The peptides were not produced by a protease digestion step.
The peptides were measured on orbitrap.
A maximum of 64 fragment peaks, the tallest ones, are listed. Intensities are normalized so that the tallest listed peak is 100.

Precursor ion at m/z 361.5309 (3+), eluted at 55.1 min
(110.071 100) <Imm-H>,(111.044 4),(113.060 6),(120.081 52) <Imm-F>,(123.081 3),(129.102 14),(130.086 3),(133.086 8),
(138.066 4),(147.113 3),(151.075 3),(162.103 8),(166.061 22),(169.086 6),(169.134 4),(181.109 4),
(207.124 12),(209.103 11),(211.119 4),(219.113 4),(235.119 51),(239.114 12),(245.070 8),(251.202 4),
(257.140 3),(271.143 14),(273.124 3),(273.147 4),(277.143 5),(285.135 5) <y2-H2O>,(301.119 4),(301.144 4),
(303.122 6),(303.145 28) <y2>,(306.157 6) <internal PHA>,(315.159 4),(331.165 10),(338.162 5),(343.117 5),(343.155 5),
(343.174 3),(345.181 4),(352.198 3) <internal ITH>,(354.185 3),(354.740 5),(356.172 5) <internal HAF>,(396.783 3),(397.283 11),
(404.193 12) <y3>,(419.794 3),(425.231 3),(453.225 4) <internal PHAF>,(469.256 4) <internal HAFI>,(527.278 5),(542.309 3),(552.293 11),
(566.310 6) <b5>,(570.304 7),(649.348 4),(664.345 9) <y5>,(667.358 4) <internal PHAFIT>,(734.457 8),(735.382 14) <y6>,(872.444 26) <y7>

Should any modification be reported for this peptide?
No.

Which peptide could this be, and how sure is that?
IPHAFITHF - almost certain, 99%

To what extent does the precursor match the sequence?
The m/z should be 361.5309 in theory, so the error is 0.0 ppm.

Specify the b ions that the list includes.
b5.

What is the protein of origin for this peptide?
Lipid droplet-associated hydrolase (LDAH, Q9H6V9), residues 298 to 306.